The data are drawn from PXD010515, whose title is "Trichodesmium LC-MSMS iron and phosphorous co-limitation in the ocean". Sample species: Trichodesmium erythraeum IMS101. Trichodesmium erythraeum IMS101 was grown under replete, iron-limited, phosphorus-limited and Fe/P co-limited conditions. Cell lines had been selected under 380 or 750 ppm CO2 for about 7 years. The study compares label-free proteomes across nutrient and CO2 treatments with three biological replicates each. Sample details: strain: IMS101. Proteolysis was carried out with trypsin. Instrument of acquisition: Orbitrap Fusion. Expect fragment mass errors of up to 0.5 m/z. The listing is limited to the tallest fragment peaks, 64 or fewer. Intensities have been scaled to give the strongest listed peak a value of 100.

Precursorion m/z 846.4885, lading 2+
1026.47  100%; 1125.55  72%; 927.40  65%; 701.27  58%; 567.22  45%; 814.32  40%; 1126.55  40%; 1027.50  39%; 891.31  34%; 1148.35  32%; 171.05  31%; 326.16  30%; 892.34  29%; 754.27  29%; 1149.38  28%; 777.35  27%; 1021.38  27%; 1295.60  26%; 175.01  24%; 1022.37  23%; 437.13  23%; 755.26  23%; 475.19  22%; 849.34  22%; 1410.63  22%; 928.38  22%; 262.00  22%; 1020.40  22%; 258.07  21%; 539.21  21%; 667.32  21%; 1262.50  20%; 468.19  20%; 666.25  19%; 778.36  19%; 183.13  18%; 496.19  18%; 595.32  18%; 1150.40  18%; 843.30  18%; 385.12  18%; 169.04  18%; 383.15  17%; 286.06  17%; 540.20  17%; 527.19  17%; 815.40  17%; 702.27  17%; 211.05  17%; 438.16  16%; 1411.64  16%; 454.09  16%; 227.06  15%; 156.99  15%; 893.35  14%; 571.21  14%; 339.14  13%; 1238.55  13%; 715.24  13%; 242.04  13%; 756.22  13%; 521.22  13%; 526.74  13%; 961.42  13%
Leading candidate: APIDGLVVILPESVNR
Confidence: secure
Modified residues: none; Formula: C76H130N20O23; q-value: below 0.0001; Order taken from the database: A1-P2, P11-E12, S13-N15
Identified fragments:
156.99,y1-H2O
169.04,b2
175.01,y1
454.09,b5
475.19,y4
539.21,a6
567.22,b6
666.25,b7
701.27,y6
702.27,y6 iso1
814.32,y7
815.40,y7 iso1
927.40,y8
928.38,y8 iso1
1026.47,y9
1027.50,y9 iso1
1125.55,y10
1126.55,y10 iso1
1238.55,y11
1295.60,y12
1410.63,y13
1411.64,y13 iso1